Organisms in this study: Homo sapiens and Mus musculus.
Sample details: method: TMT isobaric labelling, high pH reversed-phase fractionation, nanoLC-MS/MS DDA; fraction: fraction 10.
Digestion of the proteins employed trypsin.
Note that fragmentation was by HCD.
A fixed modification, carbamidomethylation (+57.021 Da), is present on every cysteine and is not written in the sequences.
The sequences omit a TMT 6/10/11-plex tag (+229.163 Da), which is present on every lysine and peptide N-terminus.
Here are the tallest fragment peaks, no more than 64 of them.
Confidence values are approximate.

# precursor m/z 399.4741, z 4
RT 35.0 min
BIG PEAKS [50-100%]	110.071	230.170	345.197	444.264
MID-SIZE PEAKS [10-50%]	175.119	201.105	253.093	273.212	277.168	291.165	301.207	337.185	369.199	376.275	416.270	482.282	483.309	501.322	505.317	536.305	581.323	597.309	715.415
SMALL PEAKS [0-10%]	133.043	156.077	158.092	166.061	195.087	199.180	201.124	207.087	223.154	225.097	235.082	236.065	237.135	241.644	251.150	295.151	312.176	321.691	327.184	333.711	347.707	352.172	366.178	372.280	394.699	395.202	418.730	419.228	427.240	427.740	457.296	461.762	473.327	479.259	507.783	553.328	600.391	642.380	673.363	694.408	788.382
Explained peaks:
- 376.275: y1 +K
- 536.305: y2 +C
- 673.363: y3 +H
- 337.185: y3^2
- 394.699: y4^2 +D
- 507.783: y6^2 +LI
- 345.197: b1 +D
- 444.264: b2 +V
- 581.323: b3 +H
- 291.165: b3^2
- 694.408: b4 +L
- 347.707: b4^2
- 461.762: b6^2 +ID
- 416.270: a2
- 553.328: a3
- 223.154: internal HL-CO
- 225.097: internal DH-CO
- 237.135: internal VH
- 251.150: internal HL
- 253.093: internal DH
- 366.178: internal IDH
- 479.259: internal HLID
- 110.071: imm H
- 133.043: imm C(cam)
- 230.170: whole tag
Candidate sequences:
* DVHLIDHCK (prob. 99%)
Mods: only the fixed ones
Calculated monoisotopic mass: 1593.8703 Da
Matched intensity: 60%
From protein: Protein O-glucosyltransferase 1 (Poglut1, Q8BYB9)
Location: 256-264
Organism: Mus musculus
Neutral mass: 1593.867 Da
Residues the ladder does not order: none